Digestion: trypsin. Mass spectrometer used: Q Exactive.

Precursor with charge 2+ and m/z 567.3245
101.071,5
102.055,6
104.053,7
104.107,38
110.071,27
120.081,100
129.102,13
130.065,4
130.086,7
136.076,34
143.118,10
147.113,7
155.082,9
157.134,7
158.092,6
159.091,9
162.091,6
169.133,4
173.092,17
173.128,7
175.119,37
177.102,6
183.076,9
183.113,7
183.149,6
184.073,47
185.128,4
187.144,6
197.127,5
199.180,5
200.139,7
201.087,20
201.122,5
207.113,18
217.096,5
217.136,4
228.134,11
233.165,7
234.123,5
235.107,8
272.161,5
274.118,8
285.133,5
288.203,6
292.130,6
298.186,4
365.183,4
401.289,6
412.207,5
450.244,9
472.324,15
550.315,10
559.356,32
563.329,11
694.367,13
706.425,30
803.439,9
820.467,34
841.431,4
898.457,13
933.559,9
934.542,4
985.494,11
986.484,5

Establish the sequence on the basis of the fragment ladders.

The 2+ precursor ion, m/z 567.3245, has neutral mass 1132.634 Da.

Starting from water plus a proton (19.018), the y series reads from the C-terminus:
y1 175.119: +156.101 = R
y2 288.203: +113.084 = L/I
y3 401.289: +113.086 = L/I
y4 472.324: +71.035 = A
y5 559.356: +87.032 = S
y6 706.425: +147.069 = F
y7 820.467: +114.042 = N
y8 933.559: +113.092 = L/I
MH+ minus the last y ion: 200.08 = perhaps A + E (order unknown)

That gives (200.08 Da)LNFSALLR; these steps do not settle the rest. L is written for L/I.

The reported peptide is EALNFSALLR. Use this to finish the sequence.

Gap 200.08 -> EA (200.080)
Total: 1132.624 Da calculated, 1132.634 Da from the precursor.

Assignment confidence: strong
Peaks accounted for: 175.119 is y1 +R | 288.203 is y2 +L | 401.289 is y3 +L | 472.324 is y4 +A | 559.356 is y5 +S | 706.425 is y6 +F | 820.467 is y7 +N | 933.559 is y8 +L | 201.087 is b2 +EA | 158.092 is y1-NH3 | 803.439 is y7-NH3 | 183.076 is b2-H2O | 102.055 is a1 | 173.092 is a2 | 157.134 is AL-CO internal | 185.128 is AL internal | 200.139 is LN-CO internal | 207.113 is FS-CO internal | 217.096 is FS-H2O internal | 228.134 is LN internal | 235.107 is FS internal | 272.161 is SAL internal | 120.081 is imm F